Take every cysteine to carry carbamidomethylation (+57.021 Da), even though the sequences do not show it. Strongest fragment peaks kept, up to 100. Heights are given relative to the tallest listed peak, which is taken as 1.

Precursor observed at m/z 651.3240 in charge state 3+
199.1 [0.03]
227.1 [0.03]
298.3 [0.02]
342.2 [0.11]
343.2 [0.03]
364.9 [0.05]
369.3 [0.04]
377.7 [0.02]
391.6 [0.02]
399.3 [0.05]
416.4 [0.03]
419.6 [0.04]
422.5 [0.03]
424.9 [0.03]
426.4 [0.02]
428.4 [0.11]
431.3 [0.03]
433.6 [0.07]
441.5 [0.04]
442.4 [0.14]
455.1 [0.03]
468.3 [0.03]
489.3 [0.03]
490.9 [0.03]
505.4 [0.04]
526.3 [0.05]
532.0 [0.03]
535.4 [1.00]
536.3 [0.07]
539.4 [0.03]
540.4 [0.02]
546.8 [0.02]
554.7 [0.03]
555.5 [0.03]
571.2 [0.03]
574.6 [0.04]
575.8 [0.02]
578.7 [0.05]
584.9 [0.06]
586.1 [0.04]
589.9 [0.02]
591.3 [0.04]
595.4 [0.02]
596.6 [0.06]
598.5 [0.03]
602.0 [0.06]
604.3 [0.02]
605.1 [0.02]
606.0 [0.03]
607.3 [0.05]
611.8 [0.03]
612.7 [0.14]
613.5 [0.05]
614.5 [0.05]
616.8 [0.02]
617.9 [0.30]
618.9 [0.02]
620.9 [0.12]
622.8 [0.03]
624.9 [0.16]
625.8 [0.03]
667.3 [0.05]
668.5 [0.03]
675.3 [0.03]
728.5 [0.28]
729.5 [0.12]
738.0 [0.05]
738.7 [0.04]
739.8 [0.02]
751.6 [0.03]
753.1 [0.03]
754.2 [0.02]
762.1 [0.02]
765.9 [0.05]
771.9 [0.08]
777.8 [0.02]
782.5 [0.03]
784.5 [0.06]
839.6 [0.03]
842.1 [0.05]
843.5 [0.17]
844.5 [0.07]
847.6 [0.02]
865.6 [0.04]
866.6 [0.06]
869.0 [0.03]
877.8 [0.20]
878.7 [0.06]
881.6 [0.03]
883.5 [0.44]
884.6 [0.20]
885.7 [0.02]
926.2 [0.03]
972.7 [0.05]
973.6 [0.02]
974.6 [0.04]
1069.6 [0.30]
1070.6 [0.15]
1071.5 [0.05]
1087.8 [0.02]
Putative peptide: TPAEKEQVPEDPAENLGK (confidence 99%)
Chemical formula: C83H134N22O32
Calculated mass: 1950.9535 Da
Bonds covered: 8 of 17
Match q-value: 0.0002
Taxon: Sus scrofa
Stretches of unproven order: A3-E4, K5-Q7, P9-E10, P12-E14, N15-K18
Peak labels:
  399.3 b4+
  431.3 y4+
  442.4 b8++
  535.4 y10++
  612.7 b11++
  617.9 y17+++
  728.5 y7+
  729.5 y7+ 13C
  784.5 b7+
  843.5 y8+
  844.5 y8+ 13C
  865.6 b8-H2O+
  877.8 y16++
  883.5 b8+
  884.6 b8+ 13C
  1069.6 y10+
  1070.6 y10+ 13C

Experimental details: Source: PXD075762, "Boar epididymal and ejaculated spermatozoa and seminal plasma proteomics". Source species: Sus scrofa domesticus. Experimental condition: strain: Pietrain; material: ejaculated spermatozoa; health: mature fertile; fraction: gel band 3; extract: SDS extraction, SDS-PAGE in-gel tryptic digest. For digestion, trypsin was used. Spectra were acquired by CID fragmentation; the instrument was LTQ Orbitrap Velos. Fragment masses are of low resolution, good to about 0.5 m/z.